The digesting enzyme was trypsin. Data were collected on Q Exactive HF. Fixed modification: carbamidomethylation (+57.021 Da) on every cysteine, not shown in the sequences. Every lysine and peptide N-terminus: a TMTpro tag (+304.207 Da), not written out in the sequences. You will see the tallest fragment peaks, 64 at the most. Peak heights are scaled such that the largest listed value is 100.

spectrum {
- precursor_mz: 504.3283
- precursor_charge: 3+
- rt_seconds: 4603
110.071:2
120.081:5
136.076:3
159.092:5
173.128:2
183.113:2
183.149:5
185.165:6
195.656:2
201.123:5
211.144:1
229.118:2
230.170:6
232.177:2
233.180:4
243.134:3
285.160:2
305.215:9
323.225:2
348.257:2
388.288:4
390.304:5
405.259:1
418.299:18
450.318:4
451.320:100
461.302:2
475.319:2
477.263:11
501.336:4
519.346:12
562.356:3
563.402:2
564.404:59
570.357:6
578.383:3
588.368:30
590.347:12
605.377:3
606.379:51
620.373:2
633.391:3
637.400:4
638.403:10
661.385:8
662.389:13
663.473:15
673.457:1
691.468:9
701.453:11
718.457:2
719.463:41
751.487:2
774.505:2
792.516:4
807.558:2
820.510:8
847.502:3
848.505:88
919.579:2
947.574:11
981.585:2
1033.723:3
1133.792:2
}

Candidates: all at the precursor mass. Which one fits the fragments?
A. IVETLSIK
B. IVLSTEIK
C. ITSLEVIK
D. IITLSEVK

Chosen: C (ITSLEVIK). Matched b and y ions stand at 4 for A, 4 for B, 10 for C and 2 for D.

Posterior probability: 99%
Fragment matches: 173.13 internal-SL-CO, 183.11 internal-SL-H2O, 201.12 internal-SL, 229.12 internal-EV, 243.13 internal-LE, 305.22 tag ion, 390.30 a1, 418.30 b1, 451.32 y1, 501.34 b2-H2O, 519.35 b2, 564.40 y2, 578.38 a3, 588.37 b3-H2O, 606.38 b3, 663.47 y3, 691.47 a4, 701.45 b4-H2O, 719.46 b4, 774.51 y4-H2O, 792.52 y4, 820.51 a5, 848.51 b5, 919.58 a6, 947.57 b6